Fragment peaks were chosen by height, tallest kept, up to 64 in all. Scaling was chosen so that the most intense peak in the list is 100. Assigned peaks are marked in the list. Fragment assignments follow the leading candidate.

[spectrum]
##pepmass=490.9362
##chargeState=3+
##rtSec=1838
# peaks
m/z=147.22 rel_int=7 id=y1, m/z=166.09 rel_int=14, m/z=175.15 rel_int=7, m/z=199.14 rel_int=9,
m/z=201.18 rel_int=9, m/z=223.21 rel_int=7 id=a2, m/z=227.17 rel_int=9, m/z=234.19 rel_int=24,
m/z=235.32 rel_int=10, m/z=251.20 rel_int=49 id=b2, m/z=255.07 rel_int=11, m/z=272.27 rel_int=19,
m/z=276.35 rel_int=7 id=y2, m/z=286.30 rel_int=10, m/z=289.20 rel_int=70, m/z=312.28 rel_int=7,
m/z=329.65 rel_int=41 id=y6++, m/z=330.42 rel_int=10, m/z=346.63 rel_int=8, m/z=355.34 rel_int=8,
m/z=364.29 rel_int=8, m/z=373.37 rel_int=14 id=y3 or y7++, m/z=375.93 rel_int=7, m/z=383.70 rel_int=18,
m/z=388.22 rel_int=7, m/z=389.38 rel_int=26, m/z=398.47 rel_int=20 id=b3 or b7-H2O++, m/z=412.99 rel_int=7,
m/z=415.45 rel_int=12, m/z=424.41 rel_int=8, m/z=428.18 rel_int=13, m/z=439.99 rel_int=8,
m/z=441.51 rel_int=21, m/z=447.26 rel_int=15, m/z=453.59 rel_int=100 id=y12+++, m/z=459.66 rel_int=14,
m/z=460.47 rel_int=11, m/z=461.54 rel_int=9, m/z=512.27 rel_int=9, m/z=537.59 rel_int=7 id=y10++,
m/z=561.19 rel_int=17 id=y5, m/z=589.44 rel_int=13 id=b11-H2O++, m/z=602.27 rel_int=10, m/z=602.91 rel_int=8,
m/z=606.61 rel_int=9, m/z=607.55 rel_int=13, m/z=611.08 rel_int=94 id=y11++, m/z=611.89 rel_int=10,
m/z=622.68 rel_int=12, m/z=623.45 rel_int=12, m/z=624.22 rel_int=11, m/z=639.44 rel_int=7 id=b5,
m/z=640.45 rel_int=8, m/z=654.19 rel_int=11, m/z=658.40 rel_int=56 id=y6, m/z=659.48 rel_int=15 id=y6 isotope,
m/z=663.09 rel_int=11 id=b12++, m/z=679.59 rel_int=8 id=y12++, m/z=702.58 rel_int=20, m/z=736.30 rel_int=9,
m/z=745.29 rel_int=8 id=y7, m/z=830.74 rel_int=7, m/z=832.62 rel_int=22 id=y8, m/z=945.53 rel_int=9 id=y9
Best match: IHFKLSSPTSPEK (99%)
Elemental formula: C67H107N17O20
Precursor error: -0.7 ppm
Explained intensity: 48%
Bond coverage: 10 of 12
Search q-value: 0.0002
Neutral mass: 1469.787 Da
Residues the ladder does not order: T9-P11

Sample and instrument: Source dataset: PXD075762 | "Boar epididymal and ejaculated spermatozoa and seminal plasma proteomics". The sample was obtained from Sus scrofa domesticus. The sample: strain: Pietrain; material: epididymal spermatozoa; health: mature fertile; fraction: gel band 18; extract: SDS extraction, SDS-PAGE in-gel tryptic digest. Proteins were proteolysed with trypsin. The spectra come from LTQ Orbitrap Velos, and fragmentation was by CID. Expect fragment mass errors of up to 0.5 m/z.